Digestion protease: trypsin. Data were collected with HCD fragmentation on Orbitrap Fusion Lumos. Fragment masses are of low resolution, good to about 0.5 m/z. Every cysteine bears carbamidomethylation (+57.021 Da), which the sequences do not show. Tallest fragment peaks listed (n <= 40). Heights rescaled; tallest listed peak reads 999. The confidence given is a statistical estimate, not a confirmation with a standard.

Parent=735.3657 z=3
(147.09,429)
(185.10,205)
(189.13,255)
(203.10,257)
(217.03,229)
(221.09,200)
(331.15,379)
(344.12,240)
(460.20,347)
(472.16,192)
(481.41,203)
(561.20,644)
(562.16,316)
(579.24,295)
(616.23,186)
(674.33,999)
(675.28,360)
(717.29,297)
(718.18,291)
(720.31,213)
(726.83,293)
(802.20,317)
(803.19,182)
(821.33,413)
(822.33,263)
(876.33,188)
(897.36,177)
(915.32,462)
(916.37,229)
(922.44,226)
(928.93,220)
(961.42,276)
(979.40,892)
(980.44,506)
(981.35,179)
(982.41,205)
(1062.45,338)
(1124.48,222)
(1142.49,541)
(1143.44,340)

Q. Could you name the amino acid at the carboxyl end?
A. That is arginine (R).

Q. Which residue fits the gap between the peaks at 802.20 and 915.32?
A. With a residue mass of 113.08, leucine or isoleucine (L/I) matches the gap of 113.12.

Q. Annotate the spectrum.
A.
331.15: y(3) +GVR
460.20: y(4) +E
561.20: y(5) +T
674.33: y(6) +L
821.33: y(7) +F
922.44: y(8) +T
979.40: y(9) +G
1142.49: y(10) +Y
217.03: b(2) +SE
802.20: b(7)
915.32: b(8) +L
1062.45: b(9) +F
961.42: y(9)-H2O
481.41: y(9)-H2O++
1124.48: y(10)-H2O
897.36: b(8)-H2O
562.16: y(5) isotope
675.28: y(6) isotope
803.19: b(7) isotope
916.37: b(8) isotope
980.44: y(9) isotope
1143.44: y(10) isotope

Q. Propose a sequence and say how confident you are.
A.
  SENPM[Oxidation]VQLFYGTFLTEGVR 90%

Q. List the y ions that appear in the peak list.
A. y3, y4, y5, y6, y7, y8, y9 and y10.